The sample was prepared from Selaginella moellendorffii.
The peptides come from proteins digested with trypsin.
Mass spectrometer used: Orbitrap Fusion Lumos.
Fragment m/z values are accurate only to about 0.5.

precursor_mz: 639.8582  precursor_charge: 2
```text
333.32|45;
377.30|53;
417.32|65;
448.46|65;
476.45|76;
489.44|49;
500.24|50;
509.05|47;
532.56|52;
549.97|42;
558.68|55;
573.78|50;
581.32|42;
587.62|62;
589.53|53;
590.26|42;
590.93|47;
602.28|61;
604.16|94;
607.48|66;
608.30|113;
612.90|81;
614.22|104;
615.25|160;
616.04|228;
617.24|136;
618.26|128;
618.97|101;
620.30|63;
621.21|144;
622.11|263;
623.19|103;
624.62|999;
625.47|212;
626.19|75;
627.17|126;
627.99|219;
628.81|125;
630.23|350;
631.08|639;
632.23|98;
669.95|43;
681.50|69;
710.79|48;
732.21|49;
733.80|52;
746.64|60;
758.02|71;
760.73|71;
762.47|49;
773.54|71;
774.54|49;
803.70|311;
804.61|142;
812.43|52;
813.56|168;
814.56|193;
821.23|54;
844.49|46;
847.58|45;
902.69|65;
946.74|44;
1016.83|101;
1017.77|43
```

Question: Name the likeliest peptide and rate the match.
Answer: VYNVGTGVGVSVK
How sure: secure
Close rivals: none in contention

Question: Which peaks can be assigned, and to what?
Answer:
333.32 y3
489.44 y5
803.70 y9
377.30 b3
476.45 b4
847.58 b9
631.08 precursor-18^2
804.61 y9 M+1